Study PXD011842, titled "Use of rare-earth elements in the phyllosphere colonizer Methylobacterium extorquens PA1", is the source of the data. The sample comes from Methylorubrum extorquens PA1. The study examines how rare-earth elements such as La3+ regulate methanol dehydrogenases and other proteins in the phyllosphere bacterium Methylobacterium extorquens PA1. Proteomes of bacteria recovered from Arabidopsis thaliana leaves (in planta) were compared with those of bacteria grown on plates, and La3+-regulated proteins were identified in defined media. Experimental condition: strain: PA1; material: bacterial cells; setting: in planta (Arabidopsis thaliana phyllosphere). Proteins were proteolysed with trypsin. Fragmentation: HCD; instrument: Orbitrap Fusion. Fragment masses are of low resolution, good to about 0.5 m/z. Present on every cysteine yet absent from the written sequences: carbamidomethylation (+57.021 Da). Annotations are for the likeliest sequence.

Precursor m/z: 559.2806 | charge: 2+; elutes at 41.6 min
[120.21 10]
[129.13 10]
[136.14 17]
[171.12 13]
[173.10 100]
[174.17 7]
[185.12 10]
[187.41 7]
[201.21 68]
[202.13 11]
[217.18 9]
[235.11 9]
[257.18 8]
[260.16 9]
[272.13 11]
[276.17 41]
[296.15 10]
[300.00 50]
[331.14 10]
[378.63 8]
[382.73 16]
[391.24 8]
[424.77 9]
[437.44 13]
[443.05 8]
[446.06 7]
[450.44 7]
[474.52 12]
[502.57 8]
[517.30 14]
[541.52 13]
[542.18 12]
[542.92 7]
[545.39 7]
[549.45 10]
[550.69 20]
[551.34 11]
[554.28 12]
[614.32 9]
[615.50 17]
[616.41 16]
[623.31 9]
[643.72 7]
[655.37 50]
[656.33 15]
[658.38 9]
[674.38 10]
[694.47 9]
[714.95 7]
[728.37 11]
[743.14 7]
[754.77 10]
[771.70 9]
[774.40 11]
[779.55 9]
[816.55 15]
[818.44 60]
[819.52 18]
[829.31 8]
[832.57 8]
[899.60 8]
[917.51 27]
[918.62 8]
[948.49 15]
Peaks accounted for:
| m/z | ion |
|---|---|
| 136.14 | Imm-Y |
| 173.10 | a2 |
| 201.21 | b2 |
| 276.17 | y2 |
| 391.24 | y3 |
| 450.44 | y7-18^2 |
| 554.28 | y4 |
| 655.37 | y5 |
| 656.33 | y5 isotope |
| 818.44 | y6 |
| 819.52 | y6 isotope |
| 917.51 | y7 |
| 918.62 | y7 isotope |
Best hit: SLVYTYDTR
Probability correct: 99%
Calculated mass: 1116.5451 Da
Precursor error: +1.3 ppm
Matched intensity: 43%
Observed mass: 1116.547 Da
Order not fixed by the main ion series: S1-L2, T8-R9